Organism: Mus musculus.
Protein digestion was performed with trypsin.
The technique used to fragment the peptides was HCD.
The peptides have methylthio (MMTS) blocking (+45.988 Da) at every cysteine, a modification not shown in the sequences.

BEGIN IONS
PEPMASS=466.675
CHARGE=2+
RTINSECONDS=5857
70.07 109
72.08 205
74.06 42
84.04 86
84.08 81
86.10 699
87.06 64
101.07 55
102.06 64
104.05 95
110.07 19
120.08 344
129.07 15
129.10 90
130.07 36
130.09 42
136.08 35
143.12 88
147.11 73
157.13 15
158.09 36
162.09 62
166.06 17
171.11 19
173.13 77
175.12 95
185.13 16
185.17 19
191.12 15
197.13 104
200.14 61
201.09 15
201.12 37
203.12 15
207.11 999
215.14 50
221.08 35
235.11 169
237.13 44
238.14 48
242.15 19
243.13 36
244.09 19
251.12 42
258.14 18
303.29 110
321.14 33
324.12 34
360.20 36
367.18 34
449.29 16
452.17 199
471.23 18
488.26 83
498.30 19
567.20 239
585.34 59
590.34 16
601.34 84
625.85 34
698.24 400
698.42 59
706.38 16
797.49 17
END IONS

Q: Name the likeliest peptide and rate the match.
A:
1) SFMDQCR (almost certain, 98%)

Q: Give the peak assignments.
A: 84.04 immonium Q-NH3, 101.07 immonium Q, 104.05 immonium M, 120.08 immonium F, 158.09 y1-NH3, 175.12 y1, 207.11 a2, 235.11 b2, 244.09 internal-DQ, 324.12 y2, 452.17 y3, 567.20 y4, 698.24 y5